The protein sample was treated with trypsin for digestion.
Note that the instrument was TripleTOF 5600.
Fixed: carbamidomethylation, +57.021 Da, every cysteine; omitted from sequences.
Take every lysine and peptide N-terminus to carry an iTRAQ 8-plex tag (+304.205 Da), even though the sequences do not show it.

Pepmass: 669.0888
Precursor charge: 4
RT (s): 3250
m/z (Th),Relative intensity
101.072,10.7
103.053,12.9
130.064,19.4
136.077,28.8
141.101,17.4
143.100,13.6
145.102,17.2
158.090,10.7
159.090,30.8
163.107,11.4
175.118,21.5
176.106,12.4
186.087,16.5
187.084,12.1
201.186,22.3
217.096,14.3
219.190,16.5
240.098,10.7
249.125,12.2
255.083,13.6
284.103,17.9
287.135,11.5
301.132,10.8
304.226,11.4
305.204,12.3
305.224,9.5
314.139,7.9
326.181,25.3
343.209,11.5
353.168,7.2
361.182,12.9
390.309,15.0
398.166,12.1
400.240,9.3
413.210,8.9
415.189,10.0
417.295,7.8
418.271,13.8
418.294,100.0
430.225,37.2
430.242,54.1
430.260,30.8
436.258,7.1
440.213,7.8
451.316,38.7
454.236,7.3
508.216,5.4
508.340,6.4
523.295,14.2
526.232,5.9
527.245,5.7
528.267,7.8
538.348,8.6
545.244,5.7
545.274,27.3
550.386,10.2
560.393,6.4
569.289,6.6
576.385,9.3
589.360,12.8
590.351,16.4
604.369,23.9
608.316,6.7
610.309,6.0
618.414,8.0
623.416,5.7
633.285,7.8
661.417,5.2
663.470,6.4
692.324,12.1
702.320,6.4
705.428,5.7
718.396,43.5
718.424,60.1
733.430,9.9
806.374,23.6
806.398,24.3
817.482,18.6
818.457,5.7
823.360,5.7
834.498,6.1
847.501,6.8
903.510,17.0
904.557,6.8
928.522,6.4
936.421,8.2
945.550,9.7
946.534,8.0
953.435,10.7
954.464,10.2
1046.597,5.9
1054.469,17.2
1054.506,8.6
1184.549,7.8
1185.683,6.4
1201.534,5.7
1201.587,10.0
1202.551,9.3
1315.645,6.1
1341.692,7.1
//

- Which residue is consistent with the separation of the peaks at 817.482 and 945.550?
  The separation is 128.068, consistent with glutamine (Q) at residue mass 128.059.

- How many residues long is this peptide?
  20 residues in total.

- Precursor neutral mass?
  The calculation (m/z − 1.00728) × 4 returns 2672.326 Da.

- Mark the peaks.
  y(1) at 175.118 | y(3) at 343.209 | y(4) at 430.242 | y(5) at 545.274 | y(6) at 692.324 | y(7) at 806.374 | y(8) at 953.435 | y(9) at 1054.506 | y(10) at 1201.587 | b(1) at 418.294 | b(2) at 604.369 | b(3) at 718.424 | b(4) at 817.482 | b(5) at 945.550 | b(6) at 1046.597 | y(1)-NH3 at 158.090 | y(3)-NH3 at 326.181 | y(4)-NH3 at 413.210 | y(8)-NH3 at 936.421 | y(10)-NH3 at 1184.549 | b(5)-NH3 at 928.522 | a(1) at 390.309 | a(2) at 576.385 | internal QTG at 287.135 | imm Q at 101.072 | imm W at 159.090

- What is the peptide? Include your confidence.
    LWNVQTGQQLFTFNFDSPAR: high